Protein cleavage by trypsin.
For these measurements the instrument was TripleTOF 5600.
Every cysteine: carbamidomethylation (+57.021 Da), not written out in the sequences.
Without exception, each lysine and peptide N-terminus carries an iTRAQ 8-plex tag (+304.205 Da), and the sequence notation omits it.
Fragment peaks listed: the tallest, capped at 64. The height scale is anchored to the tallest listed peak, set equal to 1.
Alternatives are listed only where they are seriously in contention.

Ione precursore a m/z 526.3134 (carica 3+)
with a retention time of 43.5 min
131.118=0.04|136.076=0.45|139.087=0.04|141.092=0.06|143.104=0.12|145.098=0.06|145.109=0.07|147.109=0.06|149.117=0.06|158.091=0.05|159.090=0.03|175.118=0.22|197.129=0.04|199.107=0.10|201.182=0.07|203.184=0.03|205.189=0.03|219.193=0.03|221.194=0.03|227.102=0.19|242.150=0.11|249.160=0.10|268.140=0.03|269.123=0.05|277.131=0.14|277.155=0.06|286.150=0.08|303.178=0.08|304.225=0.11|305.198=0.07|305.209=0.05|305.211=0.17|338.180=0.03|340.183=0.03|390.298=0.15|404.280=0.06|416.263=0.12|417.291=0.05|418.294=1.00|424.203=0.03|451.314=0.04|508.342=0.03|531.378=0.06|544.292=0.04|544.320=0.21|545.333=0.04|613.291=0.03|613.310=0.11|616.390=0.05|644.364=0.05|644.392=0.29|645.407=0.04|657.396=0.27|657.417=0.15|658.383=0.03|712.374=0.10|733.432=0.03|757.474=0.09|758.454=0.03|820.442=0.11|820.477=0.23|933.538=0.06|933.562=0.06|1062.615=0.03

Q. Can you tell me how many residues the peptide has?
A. Length: 10 residues.

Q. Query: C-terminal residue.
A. Arginine, R.

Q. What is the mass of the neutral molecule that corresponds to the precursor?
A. By the relation M = (m/z − 1.00728) × 3, M is 1575.918 Da.

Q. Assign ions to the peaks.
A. 136.076 (Y immonium), 158.091 (y1-NH3), 175.118 (y1), 199.107 (PE-CO internal), 227.102 (PE internal), 242.150 (LQ internal), 249.160 (IY-CO internal), 277.155 (IY internal), 286.150 (y2-NH3), 303.178 (y2), 305.211 (cleaved tag), 390.298 (a1), 416.263 (y3), 418.294 (b1), 544.320 (y4), 616.390 (a3), 644.392 (b3), 657.396 (y5), 757.474 (b4), 820.477 (y6), 933.562 (y7), 1062.615 (y8)

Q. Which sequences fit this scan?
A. LPEIYLQLQR (prob. 0.99)

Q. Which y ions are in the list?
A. y1, y2, y3, y4, y5, y6, y7 and y8.

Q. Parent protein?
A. EH domain containing 4 (EHD4, A0ABI7XMM9), residues 367 to 376.

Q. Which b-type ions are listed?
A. b1, b3 and b4.